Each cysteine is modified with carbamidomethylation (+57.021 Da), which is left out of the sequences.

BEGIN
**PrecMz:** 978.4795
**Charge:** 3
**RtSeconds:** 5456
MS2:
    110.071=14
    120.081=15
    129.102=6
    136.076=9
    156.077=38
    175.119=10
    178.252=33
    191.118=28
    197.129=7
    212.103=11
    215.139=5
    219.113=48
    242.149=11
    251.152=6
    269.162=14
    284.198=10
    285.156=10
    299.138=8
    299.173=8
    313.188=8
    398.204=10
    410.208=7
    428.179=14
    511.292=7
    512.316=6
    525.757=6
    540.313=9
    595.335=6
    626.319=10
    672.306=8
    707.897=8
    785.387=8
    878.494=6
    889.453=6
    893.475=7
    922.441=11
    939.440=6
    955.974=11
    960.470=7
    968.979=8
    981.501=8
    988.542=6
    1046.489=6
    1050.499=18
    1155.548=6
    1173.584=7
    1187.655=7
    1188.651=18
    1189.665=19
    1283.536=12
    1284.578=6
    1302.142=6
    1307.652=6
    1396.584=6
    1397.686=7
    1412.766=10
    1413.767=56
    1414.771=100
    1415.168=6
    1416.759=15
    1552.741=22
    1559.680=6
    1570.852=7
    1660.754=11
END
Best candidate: FALPNSEIMIHQPMGGTQGQAVDIEIH (highly likely, 90%)
Modifications: none; Formula: C128H201N35O40S2; Precursor neutral mass: 2932.417 Da; Order taken from the database: F1-A2, L3-Q12, P13-Q18, G19-V22
Peak annotations:
ion	m/z
y1	156.08
y2	269.16
y3	398.20
y4	511.29
y5	626.32
y9	981.50
y15	1552.74
b2	219.11
y2-H2O	251.15
a2	191.12
int(PNS)	299.14
int(QAV)	299.17
int(PNSE)	428.18
int(PNSEIM)	672.31
imm H	110.07
imm F	120.08

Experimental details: The specimen is from Moorella thermoacetica ATCC 39073. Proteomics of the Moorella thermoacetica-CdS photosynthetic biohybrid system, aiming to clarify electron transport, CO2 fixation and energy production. Recorded for this sample: strain: ATCC 39073. The protein sample was treated with trypsin for digestion. Instrument = Orbitrap Fusion Lumos; fragmentation = HCD.